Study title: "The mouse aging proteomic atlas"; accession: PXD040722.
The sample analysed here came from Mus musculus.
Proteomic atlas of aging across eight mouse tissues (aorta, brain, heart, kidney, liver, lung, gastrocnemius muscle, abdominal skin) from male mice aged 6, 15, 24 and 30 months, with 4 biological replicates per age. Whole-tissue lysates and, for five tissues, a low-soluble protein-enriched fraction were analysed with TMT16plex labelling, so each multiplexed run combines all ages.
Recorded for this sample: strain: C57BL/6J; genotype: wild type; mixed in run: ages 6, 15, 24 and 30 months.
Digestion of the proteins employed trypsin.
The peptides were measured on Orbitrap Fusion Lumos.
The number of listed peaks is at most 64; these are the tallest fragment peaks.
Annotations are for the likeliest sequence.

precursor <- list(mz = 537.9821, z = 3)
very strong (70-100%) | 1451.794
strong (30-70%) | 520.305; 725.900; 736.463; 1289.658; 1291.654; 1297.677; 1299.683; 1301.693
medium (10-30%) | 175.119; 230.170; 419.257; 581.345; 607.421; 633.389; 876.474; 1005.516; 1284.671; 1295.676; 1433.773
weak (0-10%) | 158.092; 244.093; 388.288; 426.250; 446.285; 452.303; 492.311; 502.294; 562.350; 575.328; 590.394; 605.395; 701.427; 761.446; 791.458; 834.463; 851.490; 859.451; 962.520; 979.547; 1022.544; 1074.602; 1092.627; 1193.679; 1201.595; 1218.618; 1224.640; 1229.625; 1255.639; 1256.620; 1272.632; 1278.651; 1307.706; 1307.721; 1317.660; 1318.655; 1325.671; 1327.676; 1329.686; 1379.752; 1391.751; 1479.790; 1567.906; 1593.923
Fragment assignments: 175.119 [y1+ +R], 607.421 [y2+ +K(tmtpro)], 736.463 [y3+ +E], 851.490 [y4+ +D], 426.250 [y4++], 979.547 [y5+ +Q], 1092.627 [y6+ +L], 1193.679 [y7+ +T], 419.257 [b1+ +(tmtpro)-N], 520.305 [b2+ +T], 633.389 [b3+ +L], 761.446 [b4+ +Q], 876.474 [b5+ +D], 1005.516 [b6+ +E], 158.092 [y1-NH3+], 590.394 [y2-NH3+], 834.463 [y4-NH3+], 962.520 [y5-NH3+], 502.294 [b2-H2O+], 859.451 [b5-NH3+], 492.311 [a2+], 605.395 [a3+]
Candidate: (tmtpro)-NTLQDEK(tmtpro)R
ID confidence: very high
Mods: a TMTpro tag on the N-terminus and a TMTpro tag on K7
Molecular formula: C56[13C]14H120N16[15N]4O22
Cleavages seen: 7 of 7
Protein match: Myosin-11 (Myh11, O08638)
Protein positions: 1725-1732
Species: Mus musculus